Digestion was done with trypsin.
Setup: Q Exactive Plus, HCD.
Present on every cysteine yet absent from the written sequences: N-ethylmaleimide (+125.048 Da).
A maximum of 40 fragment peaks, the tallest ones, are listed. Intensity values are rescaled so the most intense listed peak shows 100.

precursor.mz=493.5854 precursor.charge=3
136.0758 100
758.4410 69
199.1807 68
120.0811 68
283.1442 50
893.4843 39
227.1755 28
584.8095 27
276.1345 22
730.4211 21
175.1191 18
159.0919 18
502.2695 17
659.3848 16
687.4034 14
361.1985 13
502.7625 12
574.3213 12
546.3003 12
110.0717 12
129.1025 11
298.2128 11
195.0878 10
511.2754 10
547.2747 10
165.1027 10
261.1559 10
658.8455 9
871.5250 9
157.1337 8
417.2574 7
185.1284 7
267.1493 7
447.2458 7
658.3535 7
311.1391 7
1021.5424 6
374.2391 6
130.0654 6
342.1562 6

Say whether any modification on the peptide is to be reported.
No.

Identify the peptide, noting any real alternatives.
YFFQYALENKR
Probability correct: 99%
Competing matches: none

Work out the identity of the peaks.
y1 175.1191 | y3 417.2574 | y4 546.3003 | y5 659.3848 | y6 730.4211 | y7 893.4843 | y7²⁺ 447.2458 | y8 1021.5424 | y8²⁺ 511.2754 | y9²⁺ 584.8095 | b2 311.1391 | y8-H2O²⁺ 502.2695 | y8-NH3²⁺ 502.7625 | a2 283.1442 | int. AL-CO 157.1337 | int. AL 185.1284 | int. FQ 276.1345 | F immonium 120.0811 | Y immonium 136.0758

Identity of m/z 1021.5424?
The annotation at m/z 1021.5424 is y8, which stands for the last 8 residues (QYALENKR), charge 1+.

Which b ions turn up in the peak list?
b2.

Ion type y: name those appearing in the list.
y1, y3, y4, y5, y6, y7, y8 and y9.